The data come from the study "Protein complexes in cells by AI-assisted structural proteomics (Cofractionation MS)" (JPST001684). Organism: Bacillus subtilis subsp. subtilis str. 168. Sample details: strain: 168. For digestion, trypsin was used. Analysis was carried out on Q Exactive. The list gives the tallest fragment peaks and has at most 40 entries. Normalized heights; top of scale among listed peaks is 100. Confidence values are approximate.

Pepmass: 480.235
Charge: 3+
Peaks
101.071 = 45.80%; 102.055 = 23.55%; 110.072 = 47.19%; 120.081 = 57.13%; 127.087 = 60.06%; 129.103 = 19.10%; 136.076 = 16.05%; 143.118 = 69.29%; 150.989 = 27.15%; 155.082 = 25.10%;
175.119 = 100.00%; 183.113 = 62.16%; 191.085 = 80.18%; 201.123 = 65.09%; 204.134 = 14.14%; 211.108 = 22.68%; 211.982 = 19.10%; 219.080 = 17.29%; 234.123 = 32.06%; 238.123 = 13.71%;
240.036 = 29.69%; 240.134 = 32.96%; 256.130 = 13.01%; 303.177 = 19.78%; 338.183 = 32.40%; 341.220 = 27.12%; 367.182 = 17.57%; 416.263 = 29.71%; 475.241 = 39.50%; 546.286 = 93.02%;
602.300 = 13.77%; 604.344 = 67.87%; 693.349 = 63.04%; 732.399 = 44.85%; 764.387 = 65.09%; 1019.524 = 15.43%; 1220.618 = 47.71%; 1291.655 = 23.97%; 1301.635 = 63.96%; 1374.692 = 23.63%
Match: M[+15.9949]AE[+14.0157]ANKAFAHYR [85%]
Monoisotopic mass: 1437.6823 Da
Explained intensity: 41%
Source protein: Small ribosomal subunit protein uS7 (rpsG, P21469)
Position in protein: 144-155
Precursor neutral mass: 1437.683 Da
Residues the ladder does not order: E3-K6, F8-A9
Interpreted peaks: 110.072: imm. H; 120.081: imm. F; 136.076: imm. Y; 155.082: b2-CH4SO; 175.119: y1; 191.085: a2; 219.080: b2; 238.123: y3++; 338.183: y2; 475.241: y3; 602.300: y10-NH3++; 693.349: y5; 764.387: y6; 1220.618: y10; 1291.655: y11